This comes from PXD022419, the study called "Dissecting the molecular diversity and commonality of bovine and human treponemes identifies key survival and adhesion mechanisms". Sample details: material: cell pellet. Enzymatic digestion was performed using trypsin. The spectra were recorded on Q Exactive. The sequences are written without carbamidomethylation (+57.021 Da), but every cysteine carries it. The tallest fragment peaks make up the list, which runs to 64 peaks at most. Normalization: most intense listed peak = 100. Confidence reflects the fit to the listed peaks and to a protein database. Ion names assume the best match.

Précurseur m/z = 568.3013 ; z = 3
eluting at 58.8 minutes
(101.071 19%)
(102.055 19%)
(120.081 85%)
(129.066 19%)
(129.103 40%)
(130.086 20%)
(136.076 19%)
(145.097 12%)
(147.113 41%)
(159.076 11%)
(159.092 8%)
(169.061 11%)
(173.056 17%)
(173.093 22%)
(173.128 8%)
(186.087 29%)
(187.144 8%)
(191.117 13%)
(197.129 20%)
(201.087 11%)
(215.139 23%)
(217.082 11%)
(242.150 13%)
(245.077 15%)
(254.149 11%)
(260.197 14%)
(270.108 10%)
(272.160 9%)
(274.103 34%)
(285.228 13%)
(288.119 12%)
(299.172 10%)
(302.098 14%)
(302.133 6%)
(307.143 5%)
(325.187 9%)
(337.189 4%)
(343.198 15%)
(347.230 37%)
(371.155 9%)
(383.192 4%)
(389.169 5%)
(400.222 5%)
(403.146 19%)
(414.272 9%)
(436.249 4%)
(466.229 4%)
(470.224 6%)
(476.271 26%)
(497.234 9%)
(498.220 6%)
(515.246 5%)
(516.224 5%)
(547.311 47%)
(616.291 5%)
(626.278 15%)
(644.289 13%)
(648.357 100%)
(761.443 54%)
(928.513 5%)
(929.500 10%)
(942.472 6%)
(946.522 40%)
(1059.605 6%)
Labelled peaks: a2 at 101.071, E immonium at 102.055, b2 at 129.066, y1-H2O at 129.103, y1-NH3 at 130.086, int(TA-CO) at 145.097, y1 at 147.113, int(TG) at 159.076, int(GD) at 173.056, int(TA) at 173.093, int(GQ) at 186.087, int(IT-CO) at 187.144, int(IT-H2O) at 197.129, int(AE) at 201.087, int(IT) at 215.139, int(ES) at 217.082, b3 at 242.150, int(DE) at 245.077, int(GIT-H2O) at 254.149, y2 at 260.197, int(AES-H2O) at 270.108, int(GIT) at 272.160, int(TGD) at 274.103, int(AES) at 288.119, int(IGQ) at 299.172, int(GDE) at 302.098, int(TAE) at 302.133, b4-H2O at 325.187, b4 at 343.198, y3 at 347.230, int(TAES) at 389.169, b5 at 400.222, int(TGDE) at 403.146, y8-H2O^2 at 436.249, y4 at 476.271, b6-H2O at 497.234, b6 at 515.246, y5 at 547.311, a7 at 616.291, b7-H2O at 626.278, b7 at 644.289, y6 at 648.357, y7 at 761.443, y9-H2O at 928.513, y9-NH3 at 929.500, y9 at 946.522, y10 at 1059.605
Peptide: AGITGDEIGQLTAESLK (99%)
Monoisotopic mass: 1701.8785 Da
Mass error: +2.1 ppm
Bonds covered: 14 of 16
Protein match: phenylalanine--tRNA ligase (pheS, A0A0B7GVG9)
Observed mass: 1701.882 Da